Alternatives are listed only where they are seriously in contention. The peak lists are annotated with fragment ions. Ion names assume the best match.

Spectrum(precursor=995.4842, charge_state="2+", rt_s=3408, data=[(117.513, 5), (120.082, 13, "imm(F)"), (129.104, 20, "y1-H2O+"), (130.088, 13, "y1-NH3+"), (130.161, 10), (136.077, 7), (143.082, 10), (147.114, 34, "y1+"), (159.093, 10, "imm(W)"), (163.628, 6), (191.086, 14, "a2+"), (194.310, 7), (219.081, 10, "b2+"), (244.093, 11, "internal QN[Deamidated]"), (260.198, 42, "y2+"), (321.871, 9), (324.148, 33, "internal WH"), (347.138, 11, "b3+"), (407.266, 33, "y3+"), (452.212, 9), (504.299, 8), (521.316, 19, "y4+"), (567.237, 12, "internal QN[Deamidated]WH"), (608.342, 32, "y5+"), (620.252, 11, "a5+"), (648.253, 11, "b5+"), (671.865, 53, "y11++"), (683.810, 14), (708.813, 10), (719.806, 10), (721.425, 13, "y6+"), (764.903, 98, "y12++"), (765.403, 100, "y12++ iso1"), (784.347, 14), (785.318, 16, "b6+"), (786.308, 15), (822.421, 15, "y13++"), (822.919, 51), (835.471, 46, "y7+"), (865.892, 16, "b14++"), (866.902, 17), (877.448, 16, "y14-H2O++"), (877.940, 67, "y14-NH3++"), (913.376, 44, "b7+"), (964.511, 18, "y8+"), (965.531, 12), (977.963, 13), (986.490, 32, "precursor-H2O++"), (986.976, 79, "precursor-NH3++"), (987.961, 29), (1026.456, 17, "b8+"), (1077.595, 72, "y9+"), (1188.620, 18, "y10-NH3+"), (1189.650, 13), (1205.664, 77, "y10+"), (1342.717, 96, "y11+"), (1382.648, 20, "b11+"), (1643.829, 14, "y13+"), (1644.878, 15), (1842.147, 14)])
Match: SMQN[Deamidated]WHQLENLSNFIK - firm
PTMs: deamidation on N4
Chemical formula: C88H132N24O27S
Theoretical neutral mass: 1988.9414 Da
Explained intensity: 81%
Protein: Calponin-2 (CNN2, Q99439)
Position in protein: 78-93
Neutral mass: 1988.954 Da
Residues the ladder does not order: S1-M2

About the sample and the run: Origin (species): Homo sapiens. The digestion used trypsin. Tandem mass spectra were obtained by HCD.